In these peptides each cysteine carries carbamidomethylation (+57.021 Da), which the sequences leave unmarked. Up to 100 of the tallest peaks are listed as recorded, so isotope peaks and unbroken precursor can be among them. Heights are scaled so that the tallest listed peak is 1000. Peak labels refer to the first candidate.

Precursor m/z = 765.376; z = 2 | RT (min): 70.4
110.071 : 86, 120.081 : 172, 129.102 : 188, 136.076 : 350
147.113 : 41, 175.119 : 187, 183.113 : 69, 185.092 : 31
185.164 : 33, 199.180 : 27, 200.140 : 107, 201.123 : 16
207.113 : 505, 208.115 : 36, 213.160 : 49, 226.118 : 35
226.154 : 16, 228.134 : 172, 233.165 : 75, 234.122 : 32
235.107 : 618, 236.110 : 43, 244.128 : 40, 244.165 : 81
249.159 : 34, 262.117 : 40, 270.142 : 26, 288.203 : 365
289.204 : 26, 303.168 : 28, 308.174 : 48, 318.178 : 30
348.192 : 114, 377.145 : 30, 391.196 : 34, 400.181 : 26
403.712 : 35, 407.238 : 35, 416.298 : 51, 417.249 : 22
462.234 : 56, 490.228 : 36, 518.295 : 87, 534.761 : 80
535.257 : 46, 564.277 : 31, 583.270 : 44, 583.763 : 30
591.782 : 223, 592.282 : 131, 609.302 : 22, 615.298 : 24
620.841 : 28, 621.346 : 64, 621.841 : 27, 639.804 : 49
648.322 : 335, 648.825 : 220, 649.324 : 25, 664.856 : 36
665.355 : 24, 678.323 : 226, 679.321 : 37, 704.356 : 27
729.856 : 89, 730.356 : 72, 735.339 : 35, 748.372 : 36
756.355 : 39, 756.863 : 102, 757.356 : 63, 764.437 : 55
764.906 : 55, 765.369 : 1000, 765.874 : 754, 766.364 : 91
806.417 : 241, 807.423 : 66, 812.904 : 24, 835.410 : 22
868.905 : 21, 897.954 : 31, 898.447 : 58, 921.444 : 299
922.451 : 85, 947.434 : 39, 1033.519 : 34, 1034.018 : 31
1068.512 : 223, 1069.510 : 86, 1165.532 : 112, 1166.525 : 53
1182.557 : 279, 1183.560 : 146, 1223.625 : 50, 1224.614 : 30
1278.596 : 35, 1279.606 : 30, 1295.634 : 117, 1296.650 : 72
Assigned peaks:
mz,ion
175.119,y1
288.203,y2
417.249,y3
518.295,y4
678.323,y5
806.417,y6
403.712,y6^2
921.444,y7
1068.512,y8
534.761,y8^2
1182.557,y9
591.782,y9^2
1295.634,y10
648.322,y10^2
729.856,y11^2
235.107,b2
348.192,b3
462.234,b4
609.302,b5
1165.532,y9-NH3
583.270,y9-NH3^2
639.804,y10-NH3^2
207.113,a2
756.863,precursor-NH3^2
765.369,precursor^2
200.140,internal LN-CO
228.134,internal LN
234.122,internal NF-CO
244.128,internal DK
262.117,internal NF
377.145,internal NFD
391.196,internal YLN
490.228,internal LNFD
120.081,F immonium
136.076,Y immonium
208.115,a2 13C
236.110,b2 13C
289.204,y2 13C
592.282,y9^2 13C
648.825,y10^2 13C
649.324,y10^2 13C2
679.321,y5 13C
730.356,y11^2 13C
765.874,precursor^2 13C
807.423,y6 13C
922.451,y7 13C
1069.510,y8 13C
1166.525,y9-NH3 13C
1183.560,y9 13C
Candidate sequences: {"AYLNFDKCTELR": 0.99}
Modified residues: only the fixed ones; Chemical formula: C67H104N18O21S; Calculated monoisotopic mass: 1528.7344 Da; Intensity explained: 79%; Backbone bonds with an ion: 11 of 11; Protein match: Vitellogenin (NEMVEDRAFT_v1g205229, A7S177); Position in protein: 584-595; Species: Nematostella vectensis; Observed mass: 1528.737 Da; Order not fixed by the main ion series: none

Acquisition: The origin of the sample is Nematostella vectensis. The sample was digested using trypsin. Mass spectrometer Q Exactive, fragmentation HCD.